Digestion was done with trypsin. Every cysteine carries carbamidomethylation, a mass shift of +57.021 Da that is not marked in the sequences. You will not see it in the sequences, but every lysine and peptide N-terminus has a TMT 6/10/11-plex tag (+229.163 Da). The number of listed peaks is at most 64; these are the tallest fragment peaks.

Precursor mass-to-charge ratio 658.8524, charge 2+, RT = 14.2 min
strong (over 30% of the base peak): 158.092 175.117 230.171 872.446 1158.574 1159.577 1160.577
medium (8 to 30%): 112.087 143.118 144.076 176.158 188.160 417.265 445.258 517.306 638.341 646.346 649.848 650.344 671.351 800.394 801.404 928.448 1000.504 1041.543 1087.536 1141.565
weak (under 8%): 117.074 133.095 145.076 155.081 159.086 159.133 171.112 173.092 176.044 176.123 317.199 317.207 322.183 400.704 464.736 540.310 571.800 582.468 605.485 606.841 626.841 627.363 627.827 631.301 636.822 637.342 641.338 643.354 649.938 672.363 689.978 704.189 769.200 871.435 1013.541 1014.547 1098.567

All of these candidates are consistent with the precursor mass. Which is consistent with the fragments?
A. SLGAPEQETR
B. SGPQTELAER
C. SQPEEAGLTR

C
Matched ions (b and y): 4 for A, 4 for B and 12 for C.

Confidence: near certain
Marked peaks: Imm-R-NH3 at 112.087; internal GL-CO at 143.118; y1-NH3 at 158.092; internal GL at 171.112; y1 at 175.117; tag ion at 230.171; b1 at 317.199; a2 at 417.265; b2 at 445.258; y5 at 517.306; a4 at 643.354; y6 at 646.346; precursor-H2O^2+ at 649.848; precursor-NH3^2+ at 650.344; b4 at 671.351; b5 at 800.394; b5 isotope at 801.404; b6 at 871.435; y8 at 872.446; b7 at 928.448; y9 at 1000.504; a8 at 1013.541; b8 at 1041.543